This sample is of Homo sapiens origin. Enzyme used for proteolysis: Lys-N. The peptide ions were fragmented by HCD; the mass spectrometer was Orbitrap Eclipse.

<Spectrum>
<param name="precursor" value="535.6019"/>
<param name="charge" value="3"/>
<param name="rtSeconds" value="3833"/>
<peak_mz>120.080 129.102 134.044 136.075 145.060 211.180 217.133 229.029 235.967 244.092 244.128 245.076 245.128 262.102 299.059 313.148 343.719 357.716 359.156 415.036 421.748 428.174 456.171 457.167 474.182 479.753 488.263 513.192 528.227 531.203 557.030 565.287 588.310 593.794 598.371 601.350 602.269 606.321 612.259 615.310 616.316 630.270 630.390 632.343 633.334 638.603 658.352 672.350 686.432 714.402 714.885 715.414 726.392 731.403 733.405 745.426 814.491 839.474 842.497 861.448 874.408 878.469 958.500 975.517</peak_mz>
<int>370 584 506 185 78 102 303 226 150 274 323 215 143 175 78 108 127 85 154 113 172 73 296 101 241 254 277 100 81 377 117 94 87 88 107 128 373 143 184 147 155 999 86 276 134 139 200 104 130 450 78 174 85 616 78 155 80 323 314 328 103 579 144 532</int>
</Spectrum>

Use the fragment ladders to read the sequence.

The precursor m/z of 535.6019 at charge 3+ translates to a neutral mass of 1603.784 Da.

y series, reading in from the C-terminus, initial value water plus a proton (19.018):
y1 134.044: +115.026 = D
y2 262.102: +128.058 = Q
y? 632.343: +370.241 = residues not identified by this step
y? 731.403: +99.060 = V
y? 878.469: +147.066 = F
y? 975.517: +97.048 = P
MH+ minus the last y ion: 629.27 = residues not identified by this step

Reading the b ions from the N-terminus, with a proton (1.007) as the start:
b2 244.128: +243.121 = a gap that may be D + K, or G + W, or R + S (this step gives no order)
b3 359.156: +115.028 = D
b4 474.182: +115.026 = perhaps D
b5 531.203: +57.021 = G
b6 630.270: +99.067 = V

What the steps support is <gap 243.121>D<gap 115.026>GVPFV<gap 370.241>QD; they leave the rest open.

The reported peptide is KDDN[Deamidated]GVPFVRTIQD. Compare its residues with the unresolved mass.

- KD: calculated 243.122, observed 243.121
- N[Deamidated]: calculated 115.027, observed 115.026
- RTI: calculated 370.233, observed 370.241
Whole peptide: calculated 1603.784 Da, measured 1603.784.

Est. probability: 98%
Peak labels: 630.270 -> b6+, 731.403 -> y6+, 878.469 -> y7+, 975.517 -> y8+, 134.044 -> y1+, 531.203 -> b5+, 120.080 -> imm. F, 861.448 -> y7-NH3+, 244.128 -> b2+, 217.133 -> int(PF-CO), 456.171 -> b4-H2O+, 488.263 -> y8++, 632.343 -> y5+, 244.092 -> y2-H2O+, 479.753 -> y8-NH3++, 474.182 -> b4+, 245.076 -> y2-NH3+, 612.259 -> b6-H2O+, 262.102 -> y2+, 359.156 -> b3+, 615.310 -> y5-NH3+, 958.500 -> y8-NH3+, 245.128 -> int(PF), 672.350 -> b12++, 513.192 -> b5-H2O+, 565.287 -> b10++